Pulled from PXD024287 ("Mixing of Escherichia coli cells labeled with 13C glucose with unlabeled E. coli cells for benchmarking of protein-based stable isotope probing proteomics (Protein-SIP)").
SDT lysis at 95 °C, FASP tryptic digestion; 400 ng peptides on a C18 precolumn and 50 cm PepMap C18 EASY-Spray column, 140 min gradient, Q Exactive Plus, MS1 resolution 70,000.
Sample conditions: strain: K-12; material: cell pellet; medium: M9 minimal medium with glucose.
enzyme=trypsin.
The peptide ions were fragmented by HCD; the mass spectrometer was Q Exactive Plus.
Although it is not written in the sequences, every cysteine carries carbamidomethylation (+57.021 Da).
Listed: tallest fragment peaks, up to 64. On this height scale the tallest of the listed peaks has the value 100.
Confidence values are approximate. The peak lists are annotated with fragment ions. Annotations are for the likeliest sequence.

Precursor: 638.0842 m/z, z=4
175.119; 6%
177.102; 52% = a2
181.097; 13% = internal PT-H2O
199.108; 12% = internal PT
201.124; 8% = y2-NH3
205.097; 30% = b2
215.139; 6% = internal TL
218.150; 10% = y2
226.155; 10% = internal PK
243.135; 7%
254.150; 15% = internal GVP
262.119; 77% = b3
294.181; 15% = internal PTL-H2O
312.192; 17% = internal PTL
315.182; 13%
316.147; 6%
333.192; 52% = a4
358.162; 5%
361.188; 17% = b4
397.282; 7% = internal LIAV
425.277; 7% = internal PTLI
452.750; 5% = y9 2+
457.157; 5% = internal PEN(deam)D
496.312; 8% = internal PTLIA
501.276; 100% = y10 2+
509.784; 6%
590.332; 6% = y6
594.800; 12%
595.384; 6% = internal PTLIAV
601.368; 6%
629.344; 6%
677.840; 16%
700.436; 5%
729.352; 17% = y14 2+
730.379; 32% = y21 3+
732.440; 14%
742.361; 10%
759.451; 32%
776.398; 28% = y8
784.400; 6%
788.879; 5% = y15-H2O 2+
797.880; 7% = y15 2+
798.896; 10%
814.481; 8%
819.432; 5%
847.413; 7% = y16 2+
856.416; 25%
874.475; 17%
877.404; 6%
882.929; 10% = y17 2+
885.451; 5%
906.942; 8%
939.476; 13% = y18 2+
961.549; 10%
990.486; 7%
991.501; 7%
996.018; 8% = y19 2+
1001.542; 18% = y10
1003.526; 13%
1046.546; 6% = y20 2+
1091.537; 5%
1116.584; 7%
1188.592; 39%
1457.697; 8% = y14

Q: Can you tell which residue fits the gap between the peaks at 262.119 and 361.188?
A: The interval measures 99.069 and matches valine (V), residue mass 99.068.

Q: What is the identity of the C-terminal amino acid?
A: K, that is, lysine.

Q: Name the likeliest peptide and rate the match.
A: GFGVPTLIAVHPEN(deam)DPKGEGMAIAK
Chance of being right: 95%
Other candidates: -

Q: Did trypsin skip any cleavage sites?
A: Yes, 1: after K17.